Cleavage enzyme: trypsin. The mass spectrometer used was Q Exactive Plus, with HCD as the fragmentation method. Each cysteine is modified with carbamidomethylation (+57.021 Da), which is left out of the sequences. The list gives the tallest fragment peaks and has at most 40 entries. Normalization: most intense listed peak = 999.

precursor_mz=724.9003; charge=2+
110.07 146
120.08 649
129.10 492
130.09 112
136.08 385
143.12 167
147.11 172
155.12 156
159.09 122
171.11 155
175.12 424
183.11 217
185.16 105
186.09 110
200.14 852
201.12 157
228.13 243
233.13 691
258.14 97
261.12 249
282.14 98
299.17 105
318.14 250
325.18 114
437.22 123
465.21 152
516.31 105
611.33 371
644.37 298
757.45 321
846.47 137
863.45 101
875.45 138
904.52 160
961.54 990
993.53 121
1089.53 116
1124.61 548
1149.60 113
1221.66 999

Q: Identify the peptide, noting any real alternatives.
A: NLPYGFIQELVR
Confidence in the match: confident
Other contenders: none in contention

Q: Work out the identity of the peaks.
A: 1221.66: y10, 961.54: y8, 200.14: a2, 233.13: int PY-CO, 120.08: imm F, 1124.61: y9, 175.12: y1, 136.08: imm Y, 611.33: y10(2+), 757.45: y6, 644.37: y5, 318.14: int PYG, 261.12: int PY, 228.13: b2, 904.52: y7, 465.21: int PYGF, 325.18: b3, 516.31: y4